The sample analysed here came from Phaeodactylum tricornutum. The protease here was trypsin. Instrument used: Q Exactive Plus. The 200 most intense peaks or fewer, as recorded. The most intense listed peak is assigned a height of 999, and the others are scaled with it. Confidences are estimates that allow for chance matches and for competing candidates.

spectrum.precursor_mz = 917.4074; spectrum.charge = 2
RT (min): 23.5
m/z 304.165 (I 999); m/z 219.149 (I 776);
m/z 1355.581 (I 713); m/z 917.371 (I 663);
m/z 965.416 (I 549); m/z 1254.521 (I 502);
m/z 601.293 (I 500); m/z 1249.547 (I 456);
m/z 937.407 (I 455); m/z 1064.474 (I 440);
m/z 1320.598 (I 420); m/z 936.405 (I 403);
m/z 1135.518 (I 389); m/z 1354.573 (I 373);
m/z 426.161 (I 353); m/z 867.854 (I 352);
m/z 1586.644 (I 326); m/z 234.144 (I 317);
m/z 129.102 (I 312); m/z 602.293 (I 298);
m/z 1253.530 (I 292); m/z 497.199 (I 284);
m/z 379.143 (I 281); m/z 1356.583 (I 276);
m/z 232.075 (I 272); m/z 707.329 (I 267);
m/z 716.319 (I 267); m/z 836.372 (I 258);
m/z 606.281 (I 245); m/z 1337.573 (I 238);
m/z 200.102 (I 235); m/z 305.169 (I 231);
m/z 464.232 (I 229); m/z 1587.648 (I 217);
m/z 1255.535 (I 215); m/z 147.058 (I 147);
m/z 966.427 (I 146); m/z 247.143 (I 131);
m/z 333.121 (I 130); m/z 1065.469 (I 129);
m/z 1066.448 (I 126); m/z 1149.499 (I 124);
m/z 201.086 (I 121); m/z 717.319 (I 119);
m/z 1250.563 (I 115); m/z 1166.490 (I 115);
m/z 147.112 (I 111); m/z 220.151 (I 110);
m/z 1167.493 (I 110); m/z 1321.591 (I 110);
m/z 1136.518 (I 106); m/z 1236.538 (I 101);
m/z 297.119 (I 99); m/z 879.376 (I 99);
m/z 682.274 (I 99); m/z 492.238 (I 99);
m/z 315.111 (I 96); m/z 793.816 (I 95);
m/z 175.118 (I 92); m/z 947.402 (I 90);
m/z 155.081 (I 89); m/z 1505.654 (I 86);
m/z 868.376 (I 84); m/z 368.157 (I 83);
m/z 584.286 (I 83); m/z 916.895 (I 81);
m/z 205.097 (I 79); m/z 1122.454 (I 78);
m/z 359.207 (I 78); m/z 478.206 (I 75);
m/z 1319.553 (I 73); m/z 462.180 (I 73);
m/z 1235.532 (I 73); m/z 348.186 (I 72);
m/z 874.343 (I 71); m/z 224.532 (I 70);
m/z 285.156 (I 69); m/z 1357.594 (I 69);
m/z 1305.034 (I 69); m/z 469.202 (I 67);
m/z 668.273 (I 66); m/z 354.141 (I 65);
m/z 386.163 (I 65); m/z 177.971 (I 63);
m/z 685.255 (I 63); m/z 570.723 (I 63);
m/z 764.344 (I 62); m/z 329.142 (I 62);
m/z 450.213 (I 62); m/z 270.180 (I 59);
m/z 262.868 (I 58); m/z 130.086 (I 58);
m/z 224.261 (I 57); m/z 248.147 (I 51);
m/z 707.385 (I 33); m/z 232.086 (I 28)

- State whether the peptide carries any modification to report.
  No, nothing to report.

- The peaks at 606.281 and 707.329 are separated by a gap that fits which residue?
  The gap amounts to 101.048; the matching residue is threonine (T) at residue mass 101.048.

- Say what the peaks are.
  147.11 -> y1 | 348.19 -> y3 | 492.24 -> y5 | 606.28 -> y6 | 707.33 -> y7 | 836.37 -> y8 | 965.42 -> y9 | 1064.47 -> y10 | 1135.52 -> y11 | 1320.60 -> y13 | 200.10 -> b3 | 329.14 -> b4 | 129.10 -> y1-H2O | 130.09 -> y1-NH3 | 947.40 -> y9-H2O | 426.16 -> b5-NH3 | 497.20 -> b6-NH3 | 682.27 -> b8-NH3 | 285.16 -> internal-NAV | 386.16 -> internal-AAEN | 966.43 -> y9 13C | 1065.47 -> y10 13C | 1136.52 -> y11 13C | 1321.59 -> y13 13C

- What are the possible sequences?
  GAAENAANAVEETNGSSNK (fairly confident, 90%)

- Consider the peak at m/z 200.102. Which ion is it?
  m/z 200.102 is assigned as b3, that is, the first 3 residues (GAA), charge 1+.

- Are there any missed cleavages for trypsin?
  Missed cleavages: none.

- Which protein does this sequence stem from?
  Deoxyribodipyrimidine photo-lyase (A0A8F7FB54), residues 567 to 585; it is shared, with other genes numbering 1.

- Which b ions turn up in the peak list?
  b3 and b4.